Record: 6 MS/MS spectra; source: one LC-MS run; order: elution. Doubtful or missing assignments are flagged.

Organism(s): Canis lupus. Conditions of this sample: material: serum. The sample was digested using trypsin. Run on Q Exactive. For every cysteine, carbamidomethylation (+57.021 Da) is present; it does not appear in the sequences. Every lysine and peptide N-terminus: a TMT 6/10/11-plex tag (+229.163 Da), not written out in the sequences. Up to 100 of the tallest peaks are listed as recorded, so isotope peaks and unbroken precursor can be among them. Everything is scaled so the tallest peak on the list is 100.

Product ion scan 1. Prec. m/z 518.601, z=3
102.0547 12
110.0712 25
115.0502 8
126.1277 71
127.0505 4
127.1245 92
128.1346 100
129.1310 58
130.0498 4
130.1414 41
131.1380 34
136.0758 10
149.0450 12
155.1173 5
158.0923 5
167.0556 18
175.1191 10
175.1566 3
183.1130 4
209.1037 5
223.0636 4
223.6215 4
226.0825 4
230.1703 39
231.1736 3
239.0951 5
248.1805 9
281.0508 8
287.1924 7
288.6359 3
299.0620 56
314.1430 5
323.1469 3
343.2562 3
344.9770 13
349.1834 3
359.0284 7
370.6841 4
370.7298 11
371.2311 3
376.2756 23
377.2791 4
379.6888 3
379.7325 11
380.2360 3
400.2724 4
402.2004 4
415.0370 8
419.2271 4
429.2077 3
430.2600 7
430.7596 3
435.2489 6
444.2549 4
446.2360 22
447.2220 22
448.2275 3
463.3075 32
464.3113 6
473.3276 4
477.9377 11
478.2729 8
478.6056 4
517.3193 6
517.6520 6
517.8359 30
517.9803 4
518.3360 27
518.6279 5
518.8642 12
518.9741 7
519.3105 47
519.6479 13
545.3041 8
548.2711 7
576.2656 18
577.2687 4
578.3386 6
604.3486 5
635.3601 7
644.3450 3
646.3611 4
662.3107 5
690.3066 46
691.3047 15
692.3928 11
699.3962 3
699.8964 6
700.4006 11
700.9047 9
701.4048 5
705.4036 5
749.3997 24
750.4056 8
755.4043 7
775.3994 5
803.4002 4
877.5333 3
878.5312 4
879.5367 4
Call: GCENIGGGDSK isolated at M+2
Estimated confidence: 0.99
Theoretical neutral mass: 1550.7765 Da
Cleavages seen: 9 of 10
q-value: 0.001
Neutral mass: 1552.781 Da (M+2 peak)
Assignments:
m/z 102.0547: imm. E
m/z 126.1277: reporter ion
m/z 127.1245: reporter ion
m/z 128.1346: reporter ion
m/z 129.1310: reporter ion
m/z 130.1414: reporter ion
m/z 131.1380: reporter ion
m/z 230.1703: whole tag
m/z 231.1736: whole tag M+1
m/z 287.1924: b1
m/z 376.2756: y1
m/z 377.2791: y1 M+1
m/z 419.2271: a2
m/z 429.2077: b2-H2O
m/z 447.2220: b2
m/z 448.2275: b2 M+1
m/z 463.3075: y2
m/z 464.3113: y2 M+1
m/z 548.2711: a3
m/z 576.2656: b3
m/z 577.2687: b3 M+1
m/z 578.3386: y3
m/z 635.3601: y4
m/z 662.3107: a4
m/z 690.3066: b4
m/z 691.3047: b4 M+1
m/z 749.3997: y6
m/z 750.4056: y6 M+1
m/z 775.3994: a5
m/z 803.4002: b5

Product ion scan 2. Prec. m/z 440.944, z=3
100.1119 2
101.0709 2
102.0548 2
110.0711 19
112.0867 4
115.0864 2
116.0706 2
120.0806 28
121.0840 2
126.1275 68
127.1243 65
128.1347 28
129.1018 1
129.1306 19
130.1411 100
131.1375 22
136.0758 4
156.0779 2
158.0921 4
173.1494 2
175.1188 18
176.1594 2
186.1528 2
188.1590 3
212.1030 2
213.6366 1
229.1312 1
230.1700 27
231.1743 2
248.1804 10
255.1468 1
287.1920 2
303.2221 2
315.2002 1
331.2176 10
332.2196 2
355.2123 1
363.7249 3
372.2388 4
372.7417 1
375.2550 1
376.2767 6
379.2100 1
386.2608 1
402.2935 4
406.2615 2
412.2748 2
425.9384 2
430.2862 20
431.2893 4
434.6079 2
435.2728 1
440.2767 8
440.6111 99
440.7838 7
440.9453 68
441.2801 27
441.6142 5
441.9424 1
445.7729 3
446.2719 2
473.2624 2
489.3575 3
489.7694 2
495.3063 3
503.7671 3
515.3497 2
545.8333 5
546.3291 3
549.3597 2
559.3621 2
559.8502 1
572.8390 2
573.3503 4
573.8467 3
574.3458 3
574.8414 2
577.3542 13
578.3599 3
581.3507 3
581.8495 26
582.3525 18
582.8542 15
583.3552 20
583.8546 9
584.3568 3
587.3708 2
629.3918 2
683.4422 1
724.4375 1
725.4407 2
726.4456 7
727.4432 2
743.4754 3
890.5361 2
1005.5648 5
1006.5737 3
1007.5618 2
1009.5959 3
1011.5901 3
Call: TVFPNKR isolated at M+1
Estimated confidence: 0.90
Theoretical neutral mass: 1318.8127 Da
Cleavages seen: 4 of 6
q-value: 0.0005
Neutral mass: 1319.810 Da (M+1 peak)
Assignments:
m/z 112.0867: imm. R-NH3
m/z 120.0806: imm. F
m/z 121.0840: imm. F M+1
m/z 126.1275: reporter ion
m/z 127.1243: reporter ion
m/z 128.1347: reporter ion
m/z 129.1306: reporter ion
m/z 130.1411: reporter ion
m/z 131.1375: reporter ion
m/z 158.0921: y1-NH3
m/z 175.1188: y1
m/z 230.1700: whole tag
m/z 231.1743: whole tag M+1
m/z 303.2221: a1
m/z 315.2002: y3-NH3++
m/z 331.2176: b1
m/z 332.2196: b1 M+1
m/z 363.7249: y4-NH3++
m/z 372.2388: y4++
m/z 372.7417: y4++ M+1
m/z 402.2935: a2
m/z 412.2748: b2-H2O
m/z 430.2862: b2
m/z 431.2893: b2 M+1
m/z 434.6079: parent-H2O+++
m/z 440.6111: parent+++
m/z 440.9453: parent+++ M+1
m/z 441.2801: parent+++ M+2
m/z 441.6142: parent+++ M+3
m/z 445.7729: y5++
m/z 446.2719: y5++ M+1
m/z 495.3063: y6++
m/z 515.3497: y2-NH3
m/z 549.3597: a3
m/z 577.3542: b3
m/z 578.3599: b3 M+1
m/z 629.3918: y3-NH3
m/z 726.4456: y4-NH3
m/z 727.4432: y4-NH3 M+1
m/z 743.4754: y4
m/z 890.5361: y5

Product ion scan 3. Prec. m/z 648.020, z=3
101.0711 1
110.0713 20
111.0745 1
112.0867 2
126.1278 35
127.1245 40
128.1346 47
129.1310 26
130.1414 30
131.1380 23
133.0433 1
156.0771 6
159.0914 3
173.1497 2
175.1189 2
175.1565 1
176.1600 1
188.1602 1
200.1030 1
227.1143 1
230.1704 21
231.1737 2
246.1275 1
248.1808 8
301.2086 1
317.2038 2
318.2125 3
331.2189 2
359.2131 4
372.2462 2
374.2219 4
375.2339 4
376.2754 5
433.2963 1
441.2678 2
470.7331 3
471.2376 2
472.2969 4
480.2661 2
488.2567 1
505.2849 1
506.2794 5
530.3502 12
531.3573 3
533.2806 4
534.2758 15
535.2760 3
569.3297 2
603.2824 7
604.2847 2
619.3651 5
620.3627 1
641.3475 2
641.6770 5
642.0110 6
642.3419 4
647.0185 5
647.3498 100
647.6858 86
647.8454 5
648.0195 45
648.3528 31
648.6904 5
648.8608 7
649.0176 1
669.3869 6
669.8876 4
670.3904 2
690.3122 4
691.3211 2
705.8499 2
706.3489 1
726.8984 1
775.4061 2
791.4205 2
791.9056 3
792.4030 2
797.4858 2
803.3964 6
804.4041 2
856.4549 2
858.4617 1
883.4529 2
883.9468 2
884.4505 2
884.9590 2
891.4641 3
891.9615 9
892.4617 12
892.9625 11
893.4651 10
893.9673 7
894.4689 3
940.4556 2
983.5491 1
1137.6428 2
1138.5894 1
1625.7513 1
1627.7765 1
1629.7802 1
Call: EEDSIHWQRPGK isolated at M+2
Estimated confidence: 0.99
Theoretical neutral mass: 1939.0318 Da
Cleavages seen: 9 of 11
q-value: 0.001
Neutral mass: 1941.038 Da (M+2 peak)
Assignments:
m/z 101.0711: imm. Q
m/z 110.0713: imm. H
m/z 111.0745: imm. H M+1
m/z 112.0867: imm. R-NH3
m/z 126.1278: reporter ion
m/z 127.1245: reporter ion
m/z 128.1346: reporter ion
m/z 129.1310: reporter ion
m/z 130.1414: reporter ion
m/z 131.1380: reporter ion
m/z 159.0914: imm. W
m/z 230.1704: whole tag
m/z 231.1737: whole tag M+1
m/z 331.2189: a1
m/z 359.2131: b1
m/z 376.2754: y1
m/z 433.2963: y2
m/z 470.7331: b6++
m/z 471.2376: b6++ M+1
m/z 488.2567: b2
m/z 530.3502: y3
m/z 531.3573: y3 M+1
m/z 569.3297: y7++
m/z 603.2824: b3
m/z 604.2847: b3 M+1
m/z 641.3475: parent-H2O+++
m/z 641.6770: parent-NH3+++
m/z 642.0110: parent-NH3+++ M+1
m/z 642.3419: parent-NH3+++ M+2
m/z 647.3498: parent+++
m/z 647.6858: parent+++ M+1
m/z 648.0195: parent+++ M+2
m/z 648.3528: parent+++ M+3
m/z 669.3869: y9++
m/z 669.8876: y9++ M+1
m/z 670.3904: y9++ M+2
m/z 690.3122: b4
m/z 691.3211: b4 M+1
m/z 705.8499: b9++
m/z 706.3489: b9++ M+1
m/z 726.8984: y10++
m/z 775.4061: a5
m/z 791.4205: y11++
m/z 797.4858: y5-NH3
m/z 803.3964: b5
m/z 804.4041: b5 M+1
m/z 940.4556: b6
m/z 983.5491: y6-NH3
m/z 1137.6428: y7

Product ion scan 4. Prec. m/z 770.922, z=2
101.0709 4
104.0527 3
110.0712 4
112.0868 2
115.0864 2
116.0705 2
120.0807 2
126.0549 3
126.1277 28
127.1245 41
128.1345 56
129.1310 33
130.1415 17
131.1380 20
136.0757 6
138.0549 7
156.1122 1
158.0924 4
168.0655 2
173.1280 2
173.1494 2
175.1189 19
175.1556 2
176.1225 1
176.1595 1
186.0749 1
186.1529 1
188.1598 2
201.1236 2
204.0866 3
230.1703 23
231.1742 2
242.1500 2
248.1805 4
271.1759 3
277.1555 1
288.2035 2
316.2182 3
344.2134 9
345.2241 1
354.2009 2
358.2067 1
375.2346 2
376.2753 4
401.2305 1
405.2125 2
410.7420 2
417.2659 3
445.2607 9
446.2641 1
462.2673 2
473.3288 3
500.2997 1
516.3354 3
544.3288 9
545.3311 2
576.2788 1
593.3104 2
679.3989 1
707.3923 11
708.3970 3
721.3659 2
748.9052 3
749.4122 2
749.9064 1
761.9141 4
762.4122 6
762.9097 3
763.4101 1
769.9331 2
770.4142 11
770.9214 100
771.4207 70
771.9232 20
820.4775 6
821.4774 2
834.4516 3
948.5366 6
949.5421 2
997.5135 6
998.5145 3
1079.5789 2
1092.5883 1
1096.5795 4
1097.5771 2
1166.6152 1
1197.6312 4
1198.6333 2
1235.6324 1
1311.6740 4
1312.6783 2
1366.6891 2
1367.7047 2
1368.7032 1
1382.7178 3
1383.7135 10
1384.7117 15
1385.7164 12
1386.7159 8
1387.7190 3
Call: NTVYLQMSSLR
Estimated confidence: 0.75
Neutral mass: 1539.829 Da
Assignments:
m/z 101.0709: imm. Q
m/z 104.0527: imm. M
m/z 112.0868: imm. R-NH3
m/z 126.1277: reporter ion
m/z 127.1245: reporter ion
m/z 128.1345: reporter ion
m/z 129.1310: reporter ion
m/z 130.1415: reporter ion
m/z 131.1380: reporter ion
m/z 136.0757: imm. Y
m/z 158.0924: y1-NH3
m/z 173.1280: internal TV-CO
m/z 175.1189: y1
m/z 176.1225: y1 M+1
m/z 201.1236: internal TV
m/z 230.1703: whole tag
m/z 231.1742: whole tag M+1
m/z 242.1500: internal LQ
m/z 271.1759: y2-NH3
m/z 277.1555: internal YL
m/z 288.2035: y2
m/z 316.2182: a1
m/z 344.2134: b1
m/z 358.2067: y3-NH3
m/z 375.2346: y3
m/z 405.2125: internal YLQ
m/z 417.2659: a2
m/z 445.2607: b2
m/z 446.2641: b2 M+1
m/z 462.2673: y4
m/z 516.3354: a3
m/z 544.3288: b3
m/z 545.3311: b3 M+1
m/z 576.2788: y5-NH3
m/z 593.3104: y5
m/z 679.3989: a4
m/z 707.3923: b4
m/z 708.3970: b4 M+1
m/z 721.3659: y6
m/z 761.9141: parent-H2O++
m/z 762.4122: parent-NH3++
m/z 762.9097: parent-NH3++ M+1
m/z 763.4101: parent-NH3++ M+2
m/z 770.9214: parent++
m/z 771.4207: parent++ M+1
m/z 771.9232: parent++ M+2
m/z 820.4775: b5
m/z 821.4774: b5 M+1
m/z 834.4516: y7
m/z 948.5366: b6
m/z 949.5421: b6 M+1
m/z 997.5135: y8
m/z 998.5145: y8 M+1
m/z 1079.5789: b7
m/z 1096.5795: y9
m/z 1097.5771: y9 M+1
m/z 1166.6152: b8
m/z 1197.6312: y10
m/z 1198.6333: y10 M+1
m/z 1235.6324: b9-H2O

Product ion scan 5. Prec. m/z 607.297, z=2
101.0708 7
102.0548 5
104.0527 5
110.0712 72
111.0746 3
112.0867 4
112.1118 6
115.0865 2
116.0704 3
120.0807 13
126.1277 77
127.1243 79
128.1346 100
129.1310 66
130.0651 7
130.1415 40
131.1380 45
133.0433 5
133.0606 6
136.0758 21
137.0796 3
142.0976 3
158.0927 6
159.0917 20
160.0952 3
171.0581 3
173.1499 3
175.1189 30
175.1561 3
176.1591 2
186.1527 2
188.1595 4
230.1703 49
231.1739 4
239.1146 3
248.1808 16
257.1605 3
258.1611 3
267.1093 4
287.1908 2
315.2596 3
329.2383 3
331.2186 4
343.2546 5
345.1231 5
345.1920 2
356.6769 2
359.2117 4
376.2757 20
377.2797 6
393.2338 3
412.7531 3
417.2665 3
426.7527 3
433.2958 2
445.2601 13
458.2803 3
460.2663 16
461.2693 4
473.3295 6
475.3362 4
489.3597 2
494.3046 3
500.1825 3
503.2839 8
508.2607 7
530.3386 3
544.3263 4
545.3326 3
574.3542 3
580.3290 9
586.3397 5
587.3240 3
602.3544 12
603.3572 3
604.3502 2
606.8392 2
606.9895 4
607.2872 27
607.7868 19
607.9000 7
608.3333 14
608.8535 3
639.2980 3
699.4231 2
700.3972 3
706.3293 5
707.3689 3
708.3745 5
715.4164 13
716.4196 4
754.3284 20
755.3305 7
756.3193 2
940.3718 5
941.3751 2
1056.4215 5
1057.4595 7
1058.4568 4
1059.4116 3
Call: YDMDWVR
Estimated confidence: 0.98
Theoretical neutral mass: 1212.5800 Da
Cleavages seen: 5 of 6
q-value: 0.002
Neutral mass: 1212.579 Da
Assignments:
m/z 104.0527: imm. M
m/z 112.0867: imm. R-NH3
m/z 126.1277: reporter ion
m/z 127.1243: reporter ion
m/z 128.1346: reporter ion
m/z 129.1310: reporter ion
m/z 130.1415: reporter ion
m/z 131.1380: reporter ion
m/z 136.0758: imm. Y
m/z 137.0796: imm. Y M+1
m/z 158.0927: y1-NH3
m/z 159.0917: imm. W
m/z 160.0952: imm. W M+1
m/z 175.1189: y1
m/z 230.1703: whole tag
m/z 231.1739: whole tag M+1
m/z 257.1605: y2-NH3
m/z 393.2338: b1
m/z 460.2663: y3
m/z 461.2693: y3 M+1
m/z 508.2607: b2
m/z 639.2980: b3
m/z 706.3293: y5
m/z 754.3284: b4
m/z 755.3305: b4 M+1

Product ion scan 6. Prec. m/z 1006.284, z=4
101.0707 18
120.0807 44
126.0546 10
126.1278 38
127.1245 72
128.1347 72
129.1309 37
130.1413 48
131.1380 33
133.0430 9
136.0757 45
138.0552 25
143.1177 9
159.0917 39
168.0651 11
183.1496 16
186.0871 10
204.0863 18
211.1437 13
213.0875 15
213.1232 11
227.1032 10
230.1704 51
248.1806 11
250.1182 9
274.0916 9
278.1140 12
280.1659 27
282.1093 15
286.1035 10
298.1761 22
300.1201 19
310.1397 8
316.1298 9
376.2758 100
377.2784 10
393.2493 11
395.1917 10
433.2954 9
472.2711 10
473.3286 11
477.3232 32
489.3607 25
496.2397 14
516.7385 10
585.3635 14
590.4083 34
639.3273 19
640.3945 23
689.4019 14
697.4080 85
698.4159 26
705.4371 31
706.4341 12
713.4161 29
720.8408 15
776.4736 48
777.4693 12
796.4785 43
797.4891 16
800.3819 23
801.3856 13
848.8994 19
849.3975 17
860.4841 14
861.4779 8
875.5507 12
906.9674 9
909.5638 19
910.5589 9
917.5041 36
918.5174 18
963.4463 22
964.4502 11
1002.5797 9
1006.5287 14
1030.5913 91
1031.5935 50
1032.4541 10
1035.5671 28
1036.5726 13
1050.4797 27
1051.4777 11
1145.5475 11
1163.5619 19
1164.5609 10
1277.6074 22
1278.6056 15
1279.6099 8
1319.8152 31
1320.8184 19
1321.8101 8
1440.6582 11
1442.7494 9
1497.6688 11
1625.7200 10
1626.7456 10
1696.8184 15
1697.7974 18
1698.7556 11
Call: NQLQFGLPDSLTTWEIQGVGISDSGICVADTLK isolated at M+1
Estimated confidence: 0.90
Theoretical neutral mass: 4020.0920 Da
Cleavages seen: 13 of 32
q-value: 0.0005
Neutral mass: 4021.107 Da (M+1 peak)
Assignments:
m/z 101.0707: imm. Q
m/z 120.0807: imm. F
m/z 126.1278: reporter ion
m/z 127.1245: reporter ion
m/z 128.1347: reporter ion
m/z 129.1309: reporter ion
m/z 130.1413: reporter ion
m/z 131.1380: reporter ion
m/z 133.0430: imm. C(cam)
m/z 159.0917: imm. W
m/z 230.1704: whole tag
m/z 282.1093: internal PDS-H2O
m/z 300.1201: internal PDS
m/z 376.2758: y1
m/z 377.2784: y1 M+1
m/z 472.2711: b2
m/z 489.3607: y2
m/z 585.3635: b3
m/z 590.4083: y3
m/z 705.4371: y4
m/z 706.4341: y4 M+1
m/z 713.4161: b4
m/z 776.4736: y5
m/z 860.4841: b5
m/z 875.5507: y6
m/z 917.5041: b6
m/z 1030.5913: b7
m/z 1031.5935: b7 M+1
m/z 1035.5671: y7
m/z 1036.5726: y7 M+1